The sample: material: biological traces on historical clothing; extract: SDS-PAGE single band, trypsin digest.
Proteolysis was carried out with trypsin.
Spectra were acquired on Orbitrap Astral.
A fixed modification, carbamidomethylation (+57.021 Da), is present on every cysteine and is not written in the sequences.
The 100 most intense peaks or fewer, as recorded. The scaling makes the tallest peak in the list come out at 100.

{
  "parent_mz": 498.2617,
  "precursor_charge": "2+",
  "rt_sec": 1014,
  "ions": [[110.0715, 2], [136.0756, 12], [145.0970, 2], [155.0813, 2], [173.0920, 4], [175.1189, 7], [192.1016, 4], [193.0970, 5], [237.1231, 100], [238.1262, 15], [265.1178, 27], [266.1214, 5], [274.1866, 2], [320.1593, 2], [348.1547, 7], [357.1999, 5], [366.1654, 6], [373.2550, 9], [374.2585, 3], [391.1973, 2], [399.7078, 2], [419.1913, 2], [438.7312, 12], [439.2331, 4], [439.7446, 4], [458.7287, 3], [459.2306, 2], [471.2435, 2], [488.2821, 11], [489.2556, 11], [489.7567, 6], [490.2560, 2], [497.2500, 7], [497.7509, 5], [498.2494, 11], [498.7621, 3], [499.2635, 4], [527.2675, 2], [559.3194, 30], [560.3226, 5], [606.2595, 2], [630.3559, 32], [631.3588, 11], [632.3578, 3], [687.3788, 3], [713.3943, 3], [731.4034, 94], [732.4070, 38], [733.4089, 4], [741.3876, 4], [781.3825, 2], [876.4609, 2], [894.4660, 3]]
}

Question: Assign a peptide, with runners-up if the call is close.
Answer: TYTAADVVR 99%

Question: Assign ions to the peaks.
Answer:
imm(Y)	136.0756
int TA-CO	145.0970
int TA-H2O	155.0813
int TA	173.0920
y(1)	175.1189
a(2)	237.1231
a(2) iso1	238.1262
b(2)	265.1178
b(2) iso1	266.1214
y(2)	274.1866
b(3)-H2O	348.1547
y(7)-H2O++	357.1999
b(3)	366.1654
y(3)	373.2550
y(3) iso1	374.2585
b(4)-H2O	419.1913
y(8)-H2O++	438.7312
y(8)-H2O++ iso1	439.2331
y(4)	488.2821
precursor-H2O++	489.2556
precursor-H2O++ iso1	489.7567
precursor-H2O++ iso2	490.2560
y(5)	559.3194
y(5) iso1	560.3226
y(6)	630.3559
y(6) iso1	631.3588
y(6) iso2	632.3578
y(7)-H2O	713.3943
y(7)	731.4034
y(7) iso1	732.4070
y(7) iso2	733.4089
y(8)-H2O	876.4609
y(8)	894.4660

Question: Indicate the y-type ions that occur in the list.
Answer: y1, y2, y3, y4, y5, y6, y7 and y8.

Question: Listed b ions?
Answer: b2 and b3.

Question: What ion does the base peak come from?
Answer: The signal at m/z 237.1231 corresponds to a(2), namely the first 2 residues (TY), charge 1+, minus CO.